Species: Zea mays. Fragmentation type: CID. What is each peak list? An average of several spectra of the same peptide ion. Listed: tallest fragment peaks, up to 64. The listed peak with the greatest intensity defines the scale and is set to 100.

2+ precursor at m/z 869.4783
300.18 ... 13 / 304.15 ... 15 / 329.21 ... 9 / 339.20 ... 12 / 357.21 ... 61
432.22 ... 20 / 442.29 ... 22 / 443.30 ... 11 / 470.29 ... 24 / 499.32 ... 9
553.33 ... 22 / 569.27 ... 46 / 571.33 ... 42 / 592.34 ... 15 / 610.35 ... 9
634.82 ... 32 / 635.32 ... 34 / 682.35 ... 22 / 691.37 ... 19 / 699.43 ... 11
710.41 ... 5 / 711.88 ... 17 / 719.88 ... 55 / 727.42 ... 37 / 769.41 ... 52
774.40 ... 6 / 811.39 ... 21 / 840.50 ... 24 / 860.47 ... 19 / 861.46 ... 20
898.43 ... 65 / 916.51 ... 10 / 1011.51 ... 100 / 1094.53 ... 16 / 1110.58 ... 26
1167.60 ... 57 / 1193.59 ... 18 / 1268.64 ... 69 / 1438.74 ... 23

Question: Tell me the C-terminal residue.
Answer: Arginine, written R.

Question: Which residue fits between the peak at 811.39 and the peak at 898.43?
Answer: Delta = 87.04; match: serine (S) (residue mass 87.03).

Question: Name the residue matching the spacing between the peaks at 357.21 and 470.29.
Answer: The match is leucine or isoleucine (L/I): gap 113.08, residue mass 113.08.

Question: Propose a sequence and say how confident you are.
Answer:
1. SLVGITGVISEIHQER | 99%

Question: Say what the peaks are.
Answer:
b3: 300.18
y2: 304.15
a4: 329.21
b4-H2O: 339.20
b4: 357.21
y3: 432.22
a5: 442.29
a5+i: 443.30
b5: 470.29
b6-H2O: 553.33
y4: 569.27
b6: 571.33
b7-H2O: 610.35
y11^2: 634.82
y11^2+i: 635.32
y5: 682.35
y12^2: 691.37
a8: 699.43
y13^2: 719.88
b8: 727.42
y14^2: 769.41
y6: 811.39
b9: 840.50
prec-H2O^2: 860.47
y7: 898.43
y8: 1011.51
y9: 1110.58
y10: 1167.60
y11: 1268.64
y13: 1438.74

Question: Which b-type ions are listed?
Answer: b3, b4, b5, b6, b8 and b9.